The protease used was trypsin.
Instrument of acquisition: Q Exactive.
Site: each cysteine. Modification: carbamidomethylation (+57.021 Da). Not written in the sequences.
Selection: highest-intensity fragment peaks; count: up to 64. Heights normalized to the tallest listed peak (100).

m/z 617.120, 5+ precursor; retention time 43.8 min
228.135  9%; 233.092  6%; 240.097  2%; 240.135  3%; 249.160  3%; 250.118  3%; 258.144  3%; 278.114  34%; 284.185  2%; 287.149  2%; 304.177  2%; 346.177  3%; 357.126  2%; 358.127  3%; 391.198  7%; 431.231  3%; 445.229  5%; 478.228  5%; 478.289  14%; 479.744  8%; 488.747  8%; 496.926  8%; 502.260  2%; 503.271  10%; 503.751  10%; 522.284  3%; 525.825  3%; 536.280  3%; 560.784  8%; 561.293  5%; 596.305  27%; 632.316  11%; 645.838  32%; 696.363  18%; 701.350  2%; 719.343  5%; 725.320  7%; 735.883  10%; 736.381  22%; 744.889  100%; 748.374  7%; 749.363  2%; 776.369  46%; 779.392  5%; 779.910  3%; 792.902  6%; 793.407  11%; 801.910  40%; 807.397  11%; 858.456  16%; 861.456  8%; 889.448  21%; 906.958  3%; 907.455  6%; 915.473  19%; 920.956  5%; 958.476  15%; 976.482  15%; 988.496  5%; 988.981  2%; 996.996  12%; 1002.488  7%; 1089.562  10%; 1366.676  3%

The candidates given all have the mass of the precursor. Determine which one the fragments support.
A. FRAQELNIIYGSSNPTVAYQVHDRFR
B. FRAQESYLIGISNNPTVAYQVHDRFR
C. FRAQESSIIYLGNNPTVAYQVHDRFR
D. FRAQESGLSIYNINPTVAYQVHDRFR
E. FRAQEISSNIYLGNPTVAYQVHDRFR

D fits best. Count of matched b and y ions: 11 for A, 12 for B, 12 for C, 22 for D and 11 for E.

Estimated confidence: high
Fragment ions:
* 478.289 = y3
* 560.784 = y8(2+)
* 596.305 = y9(2+)
* 645.838 = y10(2+)
* 696.363 = y11(2+)
* 744.889 = y12(2+)
* 496.926 = y12(3+)
* 801.910 = y13(2+)
* 858.456 = y14(2+)
* 915.473 = y15(2+)
* 996.996 = y16(2+)
* 304.177 = b2
* 503.271 = b4
* 632.316 = b5
* 719.343 = b6
* 776.369 = b7
* 889.448 = b8
* 445.229 = b8(2+)
* 976.482 = b9
* 488.747 = b9(2+)
* 1089.562 = b10
* 1366.676 = b12
* 735.883 = y12-H2O(2+)
* 736.381 = y12-NH3(2+)
* 792.902 = y13-H2O(2+)
* 793.407 = y13-NH3(2+)
* 906.958 = y15-NH3(2+)
* 988.496 = y16-NH3(2+)
* 287.149 = b2-NH3
* 958.476 = b9-H2O
* 479.744 = b9-H2O(2+)
* 536.280 = b10-H2O(2+)
* 748.374 = a7
* 861.456 = a8
* 228.135 = NI internal
* 240.135 = SGL-H2O internal
* 250.118 = YN-CO internal
* 258.144 = SGL internal
* 278.114 = YN internal
* 391.198 = IYN internal
* 478.228 = SIYN internal
* 907.455 = y15-NH3(2+) iso1